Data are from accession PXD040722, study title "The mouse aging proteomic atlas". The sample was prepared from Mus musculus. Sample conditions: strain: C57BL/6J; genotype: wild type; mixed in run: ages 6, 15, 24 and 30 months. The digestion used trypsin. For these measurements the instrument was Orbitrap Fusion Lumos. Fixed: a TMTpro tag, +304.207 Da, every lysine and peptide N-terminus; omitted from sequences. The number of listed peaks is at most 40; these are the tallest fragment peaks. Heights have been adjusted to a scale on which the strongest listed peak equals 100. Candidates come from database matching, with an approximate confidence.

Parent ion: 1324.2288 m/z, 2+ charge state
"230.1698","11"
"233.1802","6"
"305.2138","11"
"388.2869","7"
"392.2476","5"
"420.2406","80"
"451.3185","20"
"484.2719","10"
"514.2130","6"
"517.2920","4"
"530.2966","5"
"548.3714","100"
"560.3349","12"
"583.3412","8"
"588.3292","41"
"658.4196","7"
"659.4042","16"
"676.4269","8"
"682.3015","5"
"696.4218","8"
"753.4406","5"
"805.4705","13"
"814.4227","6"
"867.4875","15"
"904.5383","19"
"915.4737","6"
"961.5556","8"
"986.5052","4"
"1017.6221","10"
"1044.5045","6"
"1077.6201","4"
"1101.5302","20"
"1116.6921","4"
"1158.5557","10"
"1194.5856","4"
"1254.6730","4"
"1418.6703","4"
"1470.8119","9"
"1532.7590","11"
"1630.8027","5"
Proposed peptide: DPAPETADGPYLVIVEQPK (prob. 99%)
Calculated monoisotopic mass: 2646.4402 Da; Error: +1.1 ppm; From protein: Nuclear factor NF-kappa-B p100 subunit (Nfkb2, Q9WTK5); Location: 29-47; Organism: Mus musculus; Precursor neutral mass: 2646.443 Da; Stretches of unproven order: P4-E5, P10-Y11
Matched peaks: intact tag (305.2138); a1 (392.2476); b1 (420.2406); y1 (451.3185); int PETAD (514.2130); b2 (517.2920); y2 (548.3714); a3 (560.3349); b3 (588.3292); y3-H2O (658.4196); y3-NH3 (659.4042); y3 (676.4269); y4 (805.4705); b5 (814.4227); y5 (904.5383); b6 (915.4737); b7 (986.5052); y6 (1017.6221); b8 (1101.5302); y7 (1116.6921); b9 (1158.5557); b11 (1418.6703)